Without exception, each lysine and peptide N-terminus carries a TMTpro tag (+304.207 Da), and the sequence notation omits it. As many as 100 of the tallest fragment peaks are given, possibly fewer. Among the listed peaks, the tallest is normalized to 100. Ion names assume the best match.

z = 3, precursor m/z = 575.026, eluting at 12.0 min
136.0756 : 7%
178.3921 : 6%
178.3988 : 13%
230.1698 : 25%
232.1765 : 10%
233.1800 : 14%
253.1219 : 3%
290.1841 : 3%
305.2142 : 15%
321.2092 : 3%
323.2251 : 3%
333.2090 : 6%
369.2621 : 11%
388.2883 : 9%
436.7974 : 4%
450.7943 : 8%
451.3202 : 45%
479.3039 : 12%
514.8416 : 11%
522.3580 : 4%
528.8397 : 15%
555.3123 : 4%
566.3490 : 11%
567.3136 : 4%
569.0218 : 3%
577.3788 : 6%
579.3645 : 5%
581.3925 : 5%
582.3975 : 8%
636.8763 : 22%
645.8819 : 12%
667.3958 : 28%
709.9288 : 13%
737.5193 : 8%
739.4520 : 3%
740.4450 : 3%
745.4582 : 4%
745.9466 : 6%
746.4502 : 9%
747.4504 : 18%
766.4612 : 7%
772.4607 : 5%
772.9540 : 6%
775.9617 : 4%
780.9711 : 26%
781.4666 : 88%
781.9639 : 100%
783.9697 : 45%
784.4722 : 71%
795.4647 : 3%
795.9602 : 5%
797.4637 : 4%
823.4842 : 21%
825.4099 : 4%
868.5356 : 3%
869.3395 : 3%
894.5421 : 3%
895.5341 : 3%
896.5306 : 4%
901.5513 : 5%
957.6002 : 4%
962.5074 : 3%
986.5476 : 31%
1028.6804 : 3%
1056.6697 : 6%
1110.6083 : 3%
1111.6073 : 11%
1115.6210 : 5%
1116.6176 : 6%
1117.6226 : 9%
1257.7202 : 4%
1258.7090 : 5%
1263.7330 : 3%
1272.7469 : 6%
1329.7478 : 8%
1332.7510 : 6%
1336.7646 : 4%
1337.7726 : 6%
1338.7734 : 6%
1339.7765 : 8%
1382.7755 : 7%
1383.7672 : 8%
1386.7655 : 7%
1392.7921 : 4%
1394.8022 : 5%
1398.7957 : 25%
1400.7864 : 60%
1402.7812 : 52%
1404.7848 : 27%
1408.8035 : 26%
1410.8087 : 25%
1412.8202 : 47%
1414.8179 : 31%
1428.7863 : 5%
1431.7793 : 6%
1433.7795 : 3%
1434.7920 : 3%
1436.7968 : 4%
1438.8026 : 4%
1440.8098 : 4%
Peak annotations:
y(1): 451.32
y(2): 566.35
y(3): 667.40
y(4): 766.46
y(5): 823.48
y(6): 986.55
b(1): 737.52
b(1)^2: 369.26
b(2)^2: 450.79
b(3): 957.60
b(3)^2: 479.30
b(4): 1056.67
b(4)^2: 528.84
b(5)^2: 579.36
b(6): 1272.75
b(6)^2: 636.88
a(4): 1028.68
precursor-H2O^3: 569.02
Imm-Y: 136.08
cleaved tag: 305.21
Candidate sequences:
#1 KYGVTDK [0.99]
Mods: only the fixed ones
Matched intensity: 21%
Cleavages seen: 6 of 6
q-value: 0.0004
Protein's organism: Saccharomyces cerevisiae
Precursor neutral mass: 1722.056 Da

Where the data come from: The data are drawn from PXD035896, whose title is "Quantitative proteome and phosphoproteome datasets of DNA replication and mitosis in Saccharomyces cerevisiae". organism=Saccharomyces cerevisiae. The sample: strain: W303; material: cells; genotype: wild type; medium: YEPD (yeast extract, peptone, glucose); method: TMT isobaric labelling. For digestion, trypsin was used. Precursors were fragmented using HCD.